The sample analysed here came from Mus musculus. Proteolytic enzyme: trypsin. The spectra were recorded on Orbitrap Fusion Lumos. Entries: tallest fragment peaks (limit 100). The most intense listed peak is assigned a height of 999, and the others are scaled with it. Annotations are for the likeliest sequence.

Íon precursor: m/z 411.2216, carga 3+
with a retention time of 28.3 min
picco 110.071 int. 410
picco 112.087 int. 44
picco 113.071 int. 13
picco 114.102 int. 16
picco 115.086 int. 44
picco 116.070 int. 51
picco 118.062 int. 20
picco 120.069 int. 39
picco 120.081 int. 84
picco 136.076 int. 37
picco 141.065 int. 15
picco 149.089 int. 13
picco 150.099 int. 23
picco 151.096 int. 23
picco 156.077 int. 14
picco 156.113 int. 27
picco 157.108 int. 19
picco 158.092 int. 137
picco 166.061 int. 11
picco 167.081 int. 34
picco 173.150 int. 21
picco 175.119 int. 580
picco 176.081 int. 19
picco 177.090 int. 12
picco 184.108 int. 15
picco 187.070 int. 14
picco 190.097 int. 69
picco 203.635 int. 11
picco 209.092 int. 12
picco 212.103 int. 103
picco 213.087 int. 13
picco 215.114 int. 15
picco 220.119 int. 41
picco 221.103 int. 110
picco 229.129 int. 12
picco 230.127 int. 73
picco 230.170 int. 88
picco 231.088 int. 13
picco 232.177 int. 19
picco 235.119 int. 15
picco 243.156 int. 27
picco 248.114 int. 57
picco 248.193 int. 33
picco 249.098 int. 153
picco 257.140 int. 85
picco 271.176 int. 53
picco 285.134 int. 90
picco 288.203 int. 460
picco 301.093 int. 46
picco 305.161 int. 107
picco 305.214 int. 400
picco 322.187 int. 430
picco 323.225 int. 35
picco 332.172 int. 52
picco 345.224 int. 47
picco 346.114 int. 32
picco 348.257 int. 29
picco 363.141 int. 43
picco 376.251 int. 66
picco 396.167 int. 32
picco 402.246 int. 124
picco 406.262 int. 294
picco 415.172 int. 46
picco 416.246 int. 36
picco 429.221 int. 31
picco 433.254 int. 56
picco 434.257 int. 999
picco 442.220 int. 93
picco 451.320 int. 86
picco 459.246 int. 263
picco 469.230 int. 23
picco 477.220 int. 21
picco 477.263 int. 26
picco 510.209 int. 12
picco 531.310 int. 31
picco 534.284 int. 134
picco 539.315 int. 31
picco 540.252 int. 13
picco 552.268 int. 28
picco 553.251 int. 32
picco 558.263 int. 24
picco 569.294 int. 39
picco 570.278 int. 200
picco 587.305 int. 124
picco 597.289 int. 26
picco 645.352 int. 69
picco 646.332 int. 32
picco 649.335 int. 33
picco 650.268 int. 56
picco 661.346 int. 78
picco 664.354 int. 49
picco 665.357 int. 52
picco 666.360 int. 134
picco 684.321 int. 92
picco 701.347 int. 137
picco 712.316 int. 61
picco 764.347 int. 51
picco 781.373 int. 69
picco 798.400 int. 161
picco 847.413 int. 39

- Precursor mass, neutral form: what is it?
  1230.643 Da; that is (m/z − 1.00728) times 3.

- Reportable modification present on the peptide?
  Yes, as follows: a TMTpro tag on the N-terminus.

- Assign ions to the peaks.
  * 175.119 = y1
* 322.187 = y2
* 459.246 = y3
* 230.127 = y3++
* 587.305 = y4
* 701.347 = y5
* 798.400 = y6
* 434.257 = b1
* 531.310 = b2
* 645.352 = b3
* 157.108 = y1-H2O
* 158.092 = y1-NH3
* 305.161 = y2-NH3
* 442.220 = y3-NH3
* 569.294 = y4-H2O
* 570.278 = y4-NH3
* 684.321 = y5-NH3
* 781.373 = y6-NH3
* 406.262 = a1
* 184.108 = int. PN-CO
* 212.103 = int. PN
* 257.140 = int. HF-CO
* 285.134 = int. HF
* 477.220 = int. PNQH
* 110.071 = imm. H
* 112.087 = imm. R-NH3
* 120.081 = imm. F
* 305.214 = cleaved tag

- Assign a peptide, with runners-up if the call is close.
  [+304.2071]-EPNQHFR - 99%

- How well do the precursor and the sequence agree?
  With a calculated m/z of 411.2216, the error comes to 0.0 ppm.

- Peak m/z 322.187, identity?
  m/z 322.187 is y2: the last 2 residues (FR), charge 1+.

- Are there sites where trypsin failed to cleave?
  Missed sites: 0.

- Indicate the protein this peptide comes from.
  Ectonucleotide pyrophosphatase/phosphodiesterase family member 1 (Enpp1, P06802), residues 464 to 470.